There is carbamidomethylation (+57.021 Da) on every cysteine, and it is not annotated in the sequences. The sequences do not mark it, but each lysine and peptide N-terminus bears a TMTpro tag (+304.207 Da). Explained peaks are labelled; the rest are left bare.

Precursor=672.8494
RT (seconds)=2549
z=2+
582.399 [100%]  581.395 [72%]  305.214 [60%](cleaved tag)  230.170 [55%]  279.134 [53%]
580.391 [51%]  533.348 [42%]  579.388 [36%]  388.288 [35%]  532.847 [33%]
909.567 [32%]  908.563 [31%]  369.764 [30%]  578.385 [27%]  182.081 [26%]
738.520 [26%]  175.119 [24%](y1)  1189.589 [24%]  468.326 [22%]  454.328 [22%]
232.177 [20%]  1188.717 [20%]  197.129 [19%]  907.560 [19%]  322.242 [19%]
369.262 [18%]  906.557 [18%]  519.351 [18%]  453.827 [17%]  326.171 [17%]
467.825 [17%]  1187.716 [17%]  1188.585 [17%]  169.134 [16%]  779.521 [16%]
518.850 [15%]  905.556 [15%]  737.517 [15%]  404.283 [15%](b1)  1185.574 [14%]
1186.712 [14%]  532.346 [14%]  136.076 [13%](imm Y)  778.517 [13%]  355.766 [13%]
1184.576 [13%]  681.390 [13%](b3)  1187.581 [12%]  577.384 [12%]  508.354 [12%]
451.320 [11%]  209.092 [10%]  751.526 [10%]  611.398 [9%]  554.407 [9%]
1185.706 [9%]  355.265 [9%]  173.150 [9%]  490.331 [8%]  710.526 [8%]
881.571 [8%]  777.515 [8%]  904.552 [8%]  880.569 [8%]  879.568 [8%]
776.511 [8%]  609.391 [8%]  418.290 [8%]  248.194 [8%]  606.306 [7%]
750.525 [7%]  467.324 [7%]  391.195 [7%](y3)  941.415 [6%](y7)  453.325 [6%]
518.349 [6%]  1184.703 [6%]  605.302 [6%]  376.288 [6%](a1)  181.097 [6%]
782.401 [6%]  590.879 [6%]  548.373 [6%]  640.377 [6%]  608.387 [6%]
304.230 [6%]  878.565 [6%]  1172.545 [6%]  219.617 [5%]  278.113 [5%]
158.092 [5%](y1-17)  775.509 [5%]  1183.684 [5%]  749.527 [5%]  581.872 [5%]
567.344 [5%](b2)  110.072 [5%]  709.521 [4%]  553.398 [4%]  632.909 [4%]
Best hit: VYNLCSER (90%)
Mods: only the fixed ones
Chemical formula: C51[13C]7H94N14[15N]2O18S
Calculated mass: 1343.6828 Da
Share of listed intensity explained: 10%
Bonds covered: 5 of 7
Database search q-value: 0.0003
Residues the ladder does not order: L4-C5, S6-E7

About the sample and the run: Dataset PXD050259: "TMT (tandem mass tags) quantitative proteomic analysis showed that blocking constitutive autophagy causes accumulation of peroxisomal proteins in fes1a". The sample material stems from Arabidopsis thaliana. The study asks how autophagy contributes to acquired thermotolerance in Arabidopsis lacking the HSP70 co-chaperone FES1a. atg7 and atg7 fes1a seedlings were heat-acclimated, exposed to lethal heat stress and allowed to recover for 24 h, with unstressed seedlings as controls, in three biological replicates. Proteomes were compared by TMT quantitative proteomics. Recorded for this sample: material: seedlings; medium: MS solid medium. Peptides were produced with trypsin as the protease. Data were collected with HCD fragmentation on Q Exactive HF.